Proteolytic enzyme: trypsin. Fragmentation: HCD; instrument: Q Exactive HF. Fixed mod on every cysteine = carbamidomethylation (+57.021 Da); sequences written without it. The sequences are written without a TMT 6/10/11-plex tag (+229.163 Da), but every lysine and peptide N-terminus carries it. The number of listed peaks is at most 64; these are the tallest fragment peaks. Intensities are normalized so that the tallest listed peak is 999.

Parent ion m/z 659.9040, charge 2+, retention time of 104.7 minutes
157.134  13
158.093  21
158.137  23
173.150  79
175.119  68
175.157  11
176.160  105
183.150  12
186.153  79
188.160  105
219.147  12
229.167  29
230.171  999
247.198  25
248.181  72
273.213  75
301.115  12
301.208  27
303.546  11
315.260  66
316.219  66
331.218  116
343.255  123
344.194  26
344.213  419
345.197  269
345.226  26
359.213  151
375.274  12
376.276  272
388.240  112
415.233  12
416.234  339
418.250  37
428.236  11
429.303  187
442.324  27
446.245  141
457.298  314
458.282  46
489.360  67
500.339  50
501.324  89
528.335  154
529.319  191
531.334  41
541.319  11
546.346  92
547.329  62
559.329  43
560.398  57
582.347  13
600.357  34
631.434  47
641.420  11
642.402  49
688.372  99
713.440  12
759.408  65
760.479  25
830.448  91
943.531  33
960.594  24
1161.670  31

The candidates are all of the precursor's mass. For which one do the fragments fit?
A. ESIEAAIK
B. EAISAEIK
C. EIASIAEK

The answer is ESIEAAIK, option A.

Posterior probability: 0.99
Fragment assignments: 376.276 y1 | 489.360 y2 | 560.398 y3 | 631.434 y4 | 316.219 y4(2+) | 760.479 y5 | 960.594 y7 | 359.213 b1 | 446.245 b2 | 559.329 b3 | 688.372 b4 | 759.408 b5 | 830.448 b6 | 943.531 b7 | 428.236 b2-18 | 541.319 b3-18 | 331.218 a1 | 418.250 a2 | 531.334 a3 | 230.171 tag ion